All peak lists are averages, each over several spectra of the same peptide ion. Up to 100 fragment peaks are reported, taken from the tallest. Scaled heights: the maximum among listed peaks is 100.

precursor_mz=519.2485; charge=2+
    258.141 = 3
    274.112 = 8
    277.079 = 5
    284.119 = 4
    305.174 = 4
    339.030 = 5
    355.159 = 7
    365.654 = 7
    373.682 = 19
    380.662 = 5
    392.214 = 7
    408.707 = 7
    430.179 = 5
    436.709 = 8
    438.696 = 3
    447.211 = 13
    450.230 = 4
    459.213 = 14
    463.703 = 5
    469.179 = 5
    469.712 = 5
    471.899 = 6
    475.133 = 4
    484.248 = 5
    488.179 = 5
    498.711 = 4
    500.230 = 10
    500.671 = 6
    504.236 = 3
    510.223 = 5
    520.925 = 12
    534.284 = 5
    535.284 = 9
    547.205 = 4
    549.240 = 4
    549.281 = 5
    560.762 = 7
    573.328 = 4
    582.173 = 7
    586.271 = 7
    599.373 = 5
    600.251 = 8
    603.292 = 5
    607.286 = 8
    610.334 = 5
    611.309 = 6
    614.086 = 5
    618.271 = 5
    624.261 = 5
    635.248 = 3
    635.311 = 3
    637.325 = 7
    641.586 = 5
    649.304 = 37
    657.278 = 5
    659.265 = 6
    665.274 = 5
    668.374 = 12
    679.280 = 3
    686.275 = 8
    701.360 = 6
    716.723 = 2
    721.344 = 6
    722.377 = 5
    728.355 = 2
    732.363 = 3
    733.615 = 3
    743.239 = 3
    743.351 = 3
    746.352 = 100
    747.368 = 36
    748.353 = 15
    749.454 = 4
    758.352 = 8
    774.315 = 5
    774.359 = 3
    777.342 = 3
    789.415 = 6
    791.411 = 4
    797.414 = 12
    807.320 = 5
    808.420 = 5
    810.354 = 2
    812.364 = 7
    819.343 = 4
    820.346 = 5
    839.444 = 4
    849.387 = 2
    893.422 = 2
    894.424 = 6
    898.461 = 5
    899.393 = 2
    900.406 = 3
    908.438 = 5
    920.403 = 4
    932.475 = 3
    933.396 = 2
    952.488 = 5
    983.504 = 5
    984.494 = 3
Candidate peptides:
#1 GSFPDAASSAK: 0.99
Mods: none; Backbone bonds with an ion: 7 of 10
Ion assignments: b3-18 at 274.112, int PDA at 284.119, y3 at 305.174, int PDAA at 355.159, y8(2+) at 373.682, y4 at 392.214, y9-17(2+) at 438.696, y9(2+) at 447.211, prec-18(2+) at 510.223, y6 at 534.284, y7 at 649.304, y8-18 at 728.355, y8 at 746.352, y8 isotope at 747.368, b9 at 820.346, y9 at 893.422

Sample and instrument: The sample analysed here came from Zea mays. Acquired with CID fragmentation.